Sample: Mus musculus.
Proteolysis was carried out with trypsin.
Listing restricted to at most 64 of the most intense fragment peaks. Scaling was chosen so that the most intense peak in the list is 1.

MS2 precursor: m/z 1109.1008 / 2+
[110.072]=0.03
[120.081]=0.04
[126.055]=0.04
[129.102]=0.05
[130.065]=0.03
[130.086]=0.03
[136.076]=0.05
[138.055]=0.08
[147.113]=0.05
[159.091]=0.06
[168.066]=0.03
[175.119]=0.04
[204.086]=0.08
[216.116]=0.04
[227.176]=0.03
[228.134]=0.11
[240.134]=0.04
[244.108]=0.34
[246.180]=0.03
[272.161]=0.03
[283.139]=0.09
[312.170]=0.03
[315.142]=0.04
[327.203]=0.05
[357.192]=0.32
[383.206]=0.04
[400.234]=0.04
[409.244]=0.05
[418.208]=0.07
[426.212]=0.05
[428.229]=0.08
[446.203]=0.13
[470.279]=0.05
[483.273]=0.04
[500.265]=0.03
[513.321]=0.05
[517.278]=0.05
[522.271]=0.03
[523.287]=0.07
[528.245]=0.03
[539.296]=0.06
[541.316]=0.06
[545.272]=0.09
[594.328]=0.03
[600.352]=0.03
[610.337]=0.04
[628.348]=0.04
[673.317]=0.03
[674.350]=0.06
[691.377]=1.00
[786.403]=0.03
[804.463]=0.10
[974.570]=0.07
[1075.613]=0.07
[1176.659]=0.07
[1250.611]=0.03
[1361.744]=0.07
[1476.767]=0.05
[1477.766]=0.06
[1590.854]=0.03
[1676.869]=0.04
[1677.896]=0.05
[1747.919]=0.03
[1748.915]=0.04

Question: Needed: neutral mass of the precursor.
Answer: The value is 2216.187 Da, the product of (m/z − 1.00728) and 2.

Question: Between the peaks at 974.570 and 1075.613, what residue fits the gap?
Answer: Gap: 101.043 | Match: threonine (T) | Residue mass: 101.048

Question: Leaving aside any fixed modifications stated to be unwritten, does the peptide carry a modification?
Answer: No, nothing to report.

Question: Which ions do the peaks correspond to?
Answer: {"691.377": "y6", "244.108": "b2", "357.192": "b3", "446.203": "int. PANY", "804.463": "y7", "545.272": "int. PANYV", "283.139": "int. PAN", "1176.659": "y11", "974.570": "y9", "523.287": "y4", "1361.744": "y13", "1075.613": "y10", "1477.766": "y14 M+1", "674.350": "y6-NH3", "159.091": "imm W", "541.316": "b5", "470.279": "b4", "129.102": "y1-H2O", "1476.767": "y14", "136.076": "imm Y", "1677.896": "b17-NH3", "409.244": "y3", "513.321": "a5", "147.113": "y1", "628.348": "b6", "216.116": "a2", "1676.869": "y16", "610.337": "b6-H2O", "1748.915": "y17 M+1", "246.180": "y2", "272.161": "int. LAS", "1747.919": "y17", "227.176": "int. LL", "600.352": "a6", "130.086": "y1-NH3", "594.328": "y5"}

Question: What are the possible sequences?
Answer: GWLLASLDGQTTGLIPANYVK [99%]

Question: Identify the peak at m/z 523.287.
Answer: The m/z 523.287 peak is y4, meaning the last 4 residues (NYVK), charge 1+.

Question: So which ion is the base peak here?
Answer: Ion y6 is the peak at m/z 691.377: the last 6 residues (PANYVK), charge 1+.